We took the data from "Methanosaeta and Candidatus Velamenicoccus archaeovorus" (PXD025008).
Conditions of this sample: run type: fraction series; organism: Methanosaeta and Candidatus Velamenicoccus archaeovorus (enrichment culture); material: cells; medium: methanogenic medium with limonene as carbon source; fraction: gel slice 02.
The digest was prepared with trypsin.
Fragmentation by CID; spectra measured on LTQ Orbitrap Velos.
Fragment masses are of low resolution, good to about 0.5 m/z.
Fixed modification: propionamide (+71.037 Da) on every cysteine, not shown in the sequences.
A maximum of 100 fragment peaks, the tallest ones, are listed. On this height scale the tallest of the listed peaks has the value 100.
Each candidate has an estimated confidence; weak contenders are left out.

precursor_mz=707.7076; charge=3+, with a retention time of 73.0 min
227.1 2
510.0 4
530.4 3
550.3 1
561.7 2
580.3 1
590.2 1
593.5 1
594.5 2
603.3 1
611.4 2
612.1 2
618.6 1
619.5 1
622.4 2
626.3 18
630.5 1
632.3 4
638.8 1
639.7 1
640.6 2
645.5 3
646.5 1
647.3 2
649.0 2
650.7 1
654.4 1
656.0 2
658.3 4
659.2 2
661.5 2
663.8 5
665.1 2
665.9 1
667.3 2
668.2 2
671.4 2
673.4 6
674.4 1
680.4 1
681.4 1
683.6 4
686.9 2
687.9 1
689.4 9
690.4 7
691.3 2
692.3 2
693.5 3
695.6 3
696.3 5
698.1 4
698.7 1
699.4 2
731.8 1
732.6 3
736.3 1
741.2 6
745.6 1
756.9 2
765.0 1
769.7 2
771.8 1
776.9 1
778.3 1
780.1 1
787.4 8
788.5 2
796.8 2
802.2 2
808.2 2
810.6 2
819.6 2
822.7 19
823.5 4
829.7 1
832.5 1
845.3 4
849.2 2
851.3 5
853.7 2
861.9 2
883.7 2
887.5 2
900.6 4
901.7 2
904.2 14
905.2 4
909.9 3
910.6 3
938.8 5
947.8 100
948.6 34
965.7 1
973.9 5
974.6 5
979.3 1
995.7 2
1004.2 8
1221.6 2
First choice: DKVAAFSAAFNVIEQNIQR (probable, 90%)
Mods: none | Calculated monoisotopic mass: 2120.1015 Da | Intensity explained: 11% | Cleavages seen: 7 of 18 | Measured neutral mass: 2120.101 Da | Residues the ladder does not order: D1-F6, S7-V12, N16-I17
Ion assignments:
b2-17: 227.1
y4: 530.4
b12^2: 611.4
b6: 632.3
y5: 658.3
y5 isotope: 659.2
b14^2: 732.6
y6: 787.4
y6 isotope: 788.5
y7: 900.6
y7 isotope: 901.7
b17^2: 909.9
b18^2: 973.9
b12: 1221.6